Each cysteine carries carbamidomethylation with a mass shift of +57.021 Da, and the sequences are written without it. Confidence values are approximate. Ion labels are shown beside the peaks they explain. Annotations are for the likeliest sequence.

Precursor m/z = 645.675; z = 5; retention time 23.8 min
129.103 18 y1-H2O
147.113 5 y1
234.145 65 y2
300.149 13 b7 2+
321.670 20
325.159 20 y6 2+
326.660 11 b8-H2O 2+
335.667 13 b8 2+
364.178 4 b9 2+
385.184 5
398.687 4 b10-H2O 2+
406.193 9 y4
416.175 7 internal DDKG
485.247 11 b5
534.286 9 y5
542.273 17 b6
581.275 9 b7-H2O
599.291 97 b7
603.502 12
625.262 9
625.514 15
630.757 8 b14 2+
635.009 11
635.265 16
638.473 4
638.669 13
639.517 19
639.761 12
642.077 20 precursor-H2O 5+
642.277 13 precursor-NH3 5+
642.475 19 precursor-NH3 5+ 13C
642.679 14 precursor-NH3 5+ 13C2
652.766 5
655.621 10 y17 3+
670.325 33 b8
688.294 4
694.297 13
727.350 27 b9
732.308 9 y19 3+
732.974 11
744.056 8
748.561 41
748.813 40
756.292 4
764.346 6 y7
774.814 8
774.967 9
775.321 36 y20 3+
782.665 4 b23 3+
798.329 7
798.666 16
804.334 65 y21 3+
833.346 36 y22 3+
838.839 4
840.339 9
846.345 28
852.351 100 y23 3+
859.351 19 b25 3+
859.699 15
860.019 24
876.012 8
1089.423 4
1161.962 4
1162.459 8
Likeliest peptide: ERAAGGGAGSSEDDAQSRRDEQDDDDKGDSK
Estimated confidence: very high, 99%
Other candidates: none
Modified residues: none
Theoretical neutral mass: 3223.3482 Da
Matched intensity: 64%
Species: Homo sapiens
Order taken from the database: E1-G5, A15-D23, G28-D29

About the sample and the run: Derived from Homo sapiens. Peptides were produced with trypsin as the protease. How were the ions fragmented? By HCD.